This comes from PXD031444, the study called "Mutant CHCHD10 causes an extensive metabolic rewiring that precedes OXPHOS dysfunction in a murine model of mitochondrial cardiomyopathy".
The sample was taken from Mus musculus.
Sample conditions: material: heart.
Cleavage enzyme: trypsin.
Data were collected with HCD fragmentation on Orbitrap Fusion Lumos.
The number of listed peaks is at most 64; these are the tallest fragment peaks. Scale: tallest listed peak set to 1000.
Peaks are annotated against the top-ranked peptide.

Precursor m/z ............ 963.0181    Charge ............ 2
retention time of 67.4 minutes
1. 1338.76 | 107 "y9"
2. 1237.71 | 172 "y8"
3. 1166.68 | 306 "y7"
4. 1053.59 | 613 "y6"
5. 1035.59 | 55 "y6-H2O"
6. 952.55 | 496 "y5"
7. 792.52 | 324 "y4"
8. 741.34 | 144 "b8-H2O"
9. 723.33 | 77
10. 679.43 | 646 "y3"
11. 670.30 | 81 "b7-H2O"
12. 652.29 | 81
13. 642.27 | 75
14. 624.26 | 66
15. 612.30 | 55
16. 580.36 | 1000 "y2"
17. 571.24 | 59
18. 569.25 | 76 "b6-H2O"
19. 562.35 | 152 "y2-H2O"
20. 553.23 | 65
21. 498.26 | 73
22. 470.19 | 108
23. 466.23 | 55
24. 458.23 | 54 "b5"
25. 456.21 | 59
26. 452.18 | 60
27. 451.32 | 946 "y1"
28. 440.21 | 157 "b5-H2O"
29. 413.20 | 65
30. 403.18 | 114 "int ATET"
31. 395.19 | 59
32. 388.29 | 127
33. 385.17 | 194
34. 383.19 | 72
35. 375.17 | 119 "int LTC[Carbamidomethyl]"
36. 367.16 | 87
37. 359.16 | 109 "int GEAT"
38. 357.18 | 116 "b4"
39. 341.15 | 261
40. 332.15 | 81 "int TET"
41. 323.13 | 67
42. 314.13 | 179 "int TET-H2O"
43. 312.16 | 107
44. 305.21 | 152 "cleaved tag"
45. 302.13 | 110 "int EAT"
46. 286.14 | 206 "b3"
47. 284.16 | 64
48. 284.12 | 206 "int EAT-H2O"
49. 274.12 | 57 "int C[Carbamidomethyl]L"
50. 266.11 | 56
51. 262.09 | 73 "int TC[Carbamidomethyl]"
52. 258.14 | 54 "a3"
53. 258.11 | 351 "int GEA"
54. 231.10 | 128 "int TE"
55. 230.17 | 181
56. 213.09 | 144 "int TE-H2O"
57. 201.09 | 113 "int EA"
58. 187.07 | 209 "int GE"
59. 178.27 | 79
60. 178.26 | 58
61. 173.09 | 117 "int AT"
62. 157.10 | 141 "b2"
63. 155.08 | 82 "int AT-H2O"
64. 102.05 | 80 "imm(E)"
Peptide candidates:
1) VGEATETALTC[Carbamidomethyl]LVEK[TMTpro] (confident)
Modified residues: carbamidomethylation on C11 and a TMTpro tag on K15
Bond coverage: 13 of 14
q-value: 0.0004
Stretches of unproven order: V1-G2